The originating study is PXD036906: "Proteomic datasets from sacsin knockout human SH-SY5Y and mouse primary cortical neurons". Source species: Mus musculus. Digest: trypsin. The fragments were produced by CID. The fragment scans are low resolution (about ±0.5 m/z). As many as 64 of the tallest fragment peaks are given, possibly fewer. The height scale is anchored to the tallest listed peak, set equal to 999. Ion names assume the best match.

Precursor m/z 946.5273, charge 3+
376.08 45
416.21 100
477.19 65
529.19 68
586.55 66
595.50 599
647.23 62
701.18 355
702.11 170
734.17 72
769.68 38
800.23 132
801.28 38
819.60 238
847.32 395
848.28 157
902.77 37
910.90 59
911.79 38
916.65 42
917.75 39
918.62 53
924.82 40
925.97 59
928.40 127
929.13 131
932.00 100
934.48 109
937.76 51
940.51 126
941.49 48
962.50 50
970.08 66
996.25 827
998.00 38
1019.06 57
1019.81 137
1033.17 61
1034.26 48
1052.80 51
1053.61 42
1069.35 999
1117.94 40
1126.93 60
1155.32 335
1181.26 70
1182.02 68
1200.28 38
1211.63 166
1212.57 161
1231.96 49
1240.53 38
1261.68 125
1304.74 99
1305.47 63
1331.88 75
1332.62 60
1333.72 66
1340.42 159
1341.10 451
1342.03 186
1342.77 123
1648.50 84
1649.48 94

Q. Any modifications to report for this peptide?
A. Yes, specifically a TMT 6/10/11-plex tag on the N-terminus and a TMT 6/10/11-plex tag on K23.

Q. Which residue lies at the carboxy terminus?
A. Lysine (K).

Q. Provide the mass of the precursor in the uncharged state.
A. Applying (m/z − 1.00728) × 3 yields 2836.560 Da.

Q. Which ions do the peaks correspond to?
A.
mz,ion
376.08,y1 +K[TMT6plex]
477.19,y2 +T
647.23,y4 +GI
734.17,y5 +S
847.32,y6 +L
962.50,y7 +D
595.50,y9^2+ +RA
1304.74,y10 +D
769.68,y12^2+ +FS
819.60,y13^2+ +V
934.48,y15^2+ +TE
1019.81,y17^2+ +GI
1069.35,y18^2+ +V
1155.32,y20^2+ +GD
1211.63,y21^2+ +L
1261.68,y22^2+ +V
416.21,b2 +[TMT6plex]-SV
529.19,b3 +L
701.18,b5 +GD
800.23,b6 +V
1200.28,b10
1648.50,b14
902.77,b15^2+ +R
996.25,b17^2+ +AD
1181.26,b21^2+
940.51,prec-H2O^3+
702.11,b5 isotope
801.28,b6 isotope
848.28,y6 isotope
1649.48,b14 isotope

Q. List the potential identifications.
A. [TMT6plex]-SVLGDVGITEVFSDRADLSGITK[TMT6plex], confident